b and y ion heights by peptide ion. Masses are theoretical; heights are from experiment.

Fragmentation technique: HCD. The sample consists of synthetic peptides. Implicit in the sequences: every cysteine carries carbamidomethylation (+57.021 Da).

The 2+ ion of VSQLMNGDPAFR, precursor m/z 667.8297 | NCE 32
  175.119: 93 [y1]
  187.108: 29 [b2]
  315.166: 158 [b3]
  322.187: 21 [y2]
  428.250: 97 [b4]
  490.277: 1000 [y4]
  559.291: 18 [b5]
  605.304: 34 [y5]
  662.326: 212 [y6]
  776.369: 223 [y7]
  907.409: 285 [y8]
  1020.493: 137 [y9]
  1148.552: 19 [y10]
  1235.584: 7 [y11]

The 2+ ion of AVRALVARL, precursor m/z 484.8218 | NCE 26
  132.102: 290 [y1]
  327.214: 293 [b3]
  419.275: 1000 [b8++]
  511.335: 212 [b5]
  571.393: 211 [y5]
  610.404: 490 [b6]
  642.430: 441 [y6]
  681.441: 354 [b7]

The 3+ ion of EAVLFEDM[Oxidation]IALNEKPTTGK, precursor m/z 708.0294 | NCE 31
  147.113: 273 [y1]
  201.087: 874 [b2]
  204.134: 212 [y2]
  300.155: 708 [b3]
  305.182: 76 [y3]
  413.239: 68 [b4]
  503.282: 780 [y5]
  529.796: 140 [y10++]
  631.377: 133 [y6]
  659.855: 130 [y12++]
  717.369: 499 [y13++]
  781.890: 448 [y14++]
  855.424: 1000 [y15++]
  874.463: 389 [y8]
  911.966: 517 [y16++]
  961.501: 142 [y17++]
  987.547: 386 [y9]
  1058.584: 499 [y10]
  1171.668: 120 [y11]

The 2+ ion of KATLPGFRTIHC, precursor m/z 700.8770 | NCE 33
  179.048: 120 [y1]
  200.139: 98 [b2]
  301.187: 68 [b3]
  316.107: 126 [y2]
  414.271: 117 [b4]
  429.191: 9 [y3]
  486.785: 3 [b9++]
  494.245: 123 [y8++]
  511.324: 4 [b5]
  530.239: 10 [y4]
  543.327: 5 [b10++]
  550.787: 21 [y9++]
  568.345: 3 [b6]
  601.311: 18 [y10++]
  611.856: 73 [b11++]
  636.830: 21 [y11++]
  686.340: 16 [y5]
  833.409: 17 [y6]
  871.515: 5 [b8]
  890.430: 64 [y7]
  972.562: 13 [b9]
  987.483: 1000 [y8]
  1085.647: 31 [b10]
  1100.567: 94 [y9]
  1201.615: 114 [y10]
  1222.705: 15 [b11]
  1272.652: 87 [y11]

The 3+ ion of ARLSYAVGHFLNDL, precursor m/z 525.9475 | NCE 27
  132.102: 301 [y1]
  247.129: 138 [y2]
  331.685: 49 [b6++]
  361.172: 19 [y3]
  428.262: 55 [b4]
  478.259: 224 [b9++]
  551.793: 282 [b10++]
  591.325: 150 [b5]
  608.335: 204 [b11++]
  662.362: 302 [b6]
  665.357: 346 [b12++]
  722.870: 1000 [b13++]
  761.430: 66 [b7]
  815.405: 30 [y7]
  818.452: 55 [b8]
  914.473: 16 [y8]
  955.511: 60 [b9]

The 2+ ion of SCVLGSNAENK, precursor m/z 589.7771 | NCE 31
  147.113: 29 [y1]
  248.070: 904 [b2]
  261.156: 132 [y2]
  347.138: 598 [b3]
  390.198: 69 [y3]
  416.712: 6 [y8++]
  460.222: 49 [b4]
  461.235: 72 [y4]
  546.261: 14 [y10++]
  575.278: 62 [y5]
  662.310: 150 [y6]
  719.332: 1000 [y7]
  789.356: 7 [b8]
  832.416: 950 [y8]
  918.399: 6 [b9]
  931.484: 618 [y9]

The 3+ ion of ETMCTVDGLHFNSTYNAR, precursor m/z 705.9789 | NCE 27
  175.119: 39 [y1]
  231.098: 114 [b2]
  555.260: 194 [y9++]
  640.313: 330 [y11++]
  697.826: 690 [y12++]
  711.342: 41 [y6]
  747.360: 551 [y13++]
  797.884: 1000 [y14++]
  825.385: 141 [y7]
  877.899: 740 [y15++]
  943.420: 437 [y16++]
  972.453: 146 [y8]
  1109.512: 120 [y9]
  1279.618: 36 [y11]

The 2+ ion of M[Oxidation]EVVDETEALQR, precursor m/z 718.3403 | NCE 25
  175.119: 63 [y1]
  277.085: 560 [b2]
  303.178: 104 [y2]
  376.154: 1000 [b3]
  416.262: 84 [y3]
  423.719: 1 [y7++]
  475.222: 223 [b4]
  481.233: 3 [y8++]
  487.299: 118 [y4]
  530.767: 11 [y9++]
  580.301: 15 [y10++]
  590.249: 71 [b5]
  616.341: 101 [y5]
  644.823: 2 [y11++]
  717.389: 195 [y6]
  719.292: 42 [b6]
  820.339: 19 [b7]
  846.432: 161 [y7]
  949.382: 15 [b8]
  961.458: 606 [y8]
  1020.419: 20 [b9]
  1060.527: 687 [y9]
  1133.503: 15 [b10]
  1159.595: 247 [y10]
  1261.562: 6 [b11]
  1288.638: 23 [y11]

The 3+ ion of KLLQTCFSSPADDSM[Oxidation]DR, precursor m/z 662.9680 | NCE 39
  175.119: 1000 [y1]
  242.186: 68 [b2]
  290.146: 120 [y2]
  355.270: 151 [b3]
  437.181: 27 [y3]
  461.682: 304 [y8++]
  483.329: 118 [b4]
  524.213: 315 [y4]
  584.377: 136 [b5]
  639.240: 268 [y5]
  744.407: 190 [b6]
  754.267: 431 [y6]
  825.304: 429 [y7]
  891.476: 93 [b7]
  922.357: 290 [y8]
  978.508: 33 [b8]
  1009.389: 43 [y9]
  1065.540: 40 [b9]
  1096.421: 38 [y10]

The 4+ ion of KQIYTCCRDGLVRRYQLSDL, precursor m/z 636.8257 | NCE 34
  132.102: 211 [y1]
  247.129: 92 [y2]
  257.161: 102 [b2]
  370.245: 59 [b3]
  555.763: 89 [b8++]
  584.305: 68 [y14+++]
  660.375: 538 [y11++]
  717.889: 49 [y12++]
  725.686: 609 [y17+++]
  738.367: 65 [y6]
  763.381: 942 [y18+++]
  794.387: 63 [b6]
  806.067: 738 [y19+++]
  1144.567: 1000 [y18++]